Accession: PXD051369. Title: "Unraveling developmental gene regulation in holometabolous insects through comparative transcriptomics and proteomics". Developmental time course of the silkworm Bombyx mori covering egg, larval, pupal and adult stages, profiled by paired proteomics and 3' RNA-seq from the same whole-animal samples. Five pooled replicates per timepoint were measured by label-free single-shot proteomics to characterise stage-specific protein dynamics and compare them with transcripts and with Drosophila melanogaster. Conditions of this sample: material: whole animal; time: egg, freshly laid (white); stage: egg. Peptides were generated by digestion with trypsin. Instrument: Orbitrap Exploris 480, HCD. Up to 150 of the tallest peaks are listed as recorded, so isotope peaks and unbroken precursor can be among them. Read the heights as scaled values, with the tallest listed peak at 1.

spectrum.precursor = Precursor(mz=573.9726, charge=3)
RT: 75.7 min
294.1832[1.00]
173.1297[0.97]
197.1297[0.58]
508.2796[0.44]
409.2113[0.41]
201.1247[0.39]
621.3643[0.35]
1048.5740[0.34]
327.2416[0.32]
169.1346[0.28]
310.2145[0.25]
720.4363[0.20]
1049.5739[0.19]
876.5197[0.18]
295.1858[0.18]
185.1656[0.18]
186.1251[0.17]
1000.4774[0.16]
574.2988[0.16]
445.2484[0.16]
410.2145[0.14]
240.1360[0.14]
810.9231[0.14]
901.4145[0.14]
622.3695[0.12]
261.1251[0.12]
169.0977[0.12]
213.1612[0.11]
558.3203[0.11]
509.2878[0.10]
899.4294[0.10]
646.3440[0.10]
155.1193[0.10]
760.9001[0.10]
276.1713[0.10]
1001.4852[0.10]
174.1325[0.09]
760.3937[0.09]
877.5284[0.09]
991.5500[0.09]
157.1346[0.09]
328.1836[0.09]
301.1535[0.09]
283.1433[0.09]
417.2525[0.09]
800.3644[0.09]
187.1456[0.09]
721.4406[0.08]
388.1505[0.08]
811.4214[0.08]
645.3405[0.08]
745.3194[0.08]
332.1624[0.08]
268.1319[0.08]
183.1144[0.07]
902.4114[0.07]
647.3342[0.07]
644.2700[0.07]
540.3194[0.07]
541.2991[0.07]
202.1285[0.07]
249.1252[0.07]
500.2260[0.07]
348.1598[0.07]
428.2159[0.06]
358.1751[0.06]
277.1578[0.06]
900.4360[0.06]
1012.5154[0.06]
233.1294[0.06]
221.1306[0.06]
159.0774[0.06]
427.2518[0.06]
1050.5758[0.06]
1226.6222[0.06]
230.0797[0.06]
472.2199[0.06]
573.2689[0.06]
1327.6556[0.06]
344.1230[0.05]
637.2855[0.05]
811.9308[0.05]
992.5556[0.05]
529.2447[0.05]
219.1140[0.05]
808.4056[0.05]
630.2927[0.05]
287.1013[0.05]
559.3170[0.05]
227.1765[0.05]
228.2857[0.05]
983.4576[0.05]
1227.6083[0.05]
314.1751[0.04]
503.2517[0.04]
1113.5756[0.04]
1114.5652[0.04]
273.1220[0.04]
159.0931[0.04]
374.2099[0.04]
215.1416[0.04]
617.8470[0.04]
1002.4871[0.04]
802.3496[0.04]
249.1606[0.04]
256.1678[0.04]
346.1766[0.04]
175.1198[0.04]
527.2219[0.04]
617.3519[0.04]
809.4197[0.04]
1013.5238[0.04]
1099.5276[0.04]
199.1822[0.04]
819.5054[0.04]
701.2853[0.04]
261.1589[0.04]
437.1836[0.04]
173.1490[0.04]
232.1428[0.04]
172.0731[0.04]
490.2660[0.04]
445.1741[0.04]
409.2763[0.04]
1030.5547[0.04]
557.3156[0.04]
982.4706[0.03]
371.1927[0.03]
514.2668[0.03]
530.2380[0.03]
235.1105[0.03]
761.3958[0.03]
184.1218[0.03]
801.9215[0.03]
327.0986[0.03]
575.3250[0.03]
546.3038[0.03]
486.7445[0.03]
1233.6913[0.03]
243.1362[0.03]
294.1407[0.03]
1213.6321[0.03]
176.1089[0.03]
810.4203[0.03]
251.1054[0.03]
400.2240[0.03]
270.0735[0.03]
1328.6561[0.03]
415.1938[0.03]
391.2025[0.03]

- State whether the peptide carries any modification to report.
  Reportable modification: yes; deamidation on N9.

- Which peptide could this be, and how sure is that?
  VTGNDGKGN(+0.98)GVVIVDFK
P(correct): 0.99
Could also be: none in contention

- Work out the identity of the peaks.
  159.08 = internal TG | 172.07 = internal GN | 173.13 = a2 | 174.13 = a2 13C | 183.11 = b2-H2O | 185.17 = internal VI-CO | 186.13 = internal GK | 201.12 = b2 | 202.13 = b2 13C | 213.16 = internal VI | 230.08 = internal ND | 240.14 = b3-H2O | 256.17 = internal GVV | 273.12 = internal TGN | 276.17 = y2-H2O | 277.16 = y2-NH3 | 287.10 = internal GND | 294.18 = y2 | 295.19 = y2 13C | 301.15 = internal DGK | 344.12 = internal GNDG | 358.18 = internal DGKG | 371.19 = internal N(+0.98)GVV | 388.15 = internal TGND | 391.20 = y3-H2O | 409.21 = y3 | 410.21 = y3 13C | 415.19 = internal NDGK | 490.27 = y4-H2O | 508.28 = y4 | 509.29 = y4 13C | 527.22 = b6-NH3 | 617.35 = y12++ | 621.36 = y5 | 622.37 = y5 13C | 720.44 = y6 | 721.44 = y6 13C | 760.39 = y15++ | 760.90 = y15++ 13C | 761.40 = y15++ 13C2 | 801.92 = y16-H2O++ | 810.92 = y16++ | 811.42 = y16++ 13C | 819.51 = y7 | 876.52 = y8 | 877.53 = y8 13C | 901.41 = b10 | 902.41 = b10 13C | 982.47 = b11-H2O | 983.46 = b11-NH3 | 991.55 = y9 | 992.56 = y9 13C | 1000.48 = b11 | 1001.49 = b11 13C | 1002.49 = b11 13C2 | 1030.55 = y10-H2O | 1048.57 = y10 | 1049.57 = y10 13C | 1050.58 = y10 13C2 | 1099.53 = b12 | 1233.69 = y12

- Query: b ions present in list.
  b2, b10, b11 and b12.

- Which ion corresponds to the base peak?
  The identity of the m/z 294.1832 peak is y2: the last 2 residues (FK), charge 1+.

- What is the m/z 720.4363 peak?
  The peak at m/z 720.4363 belongs to y6, i.e. the last 6 residues (VIVDFK), charge 1+.

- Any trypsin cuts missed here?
  Cleavage did not occur after K7; the total is 1.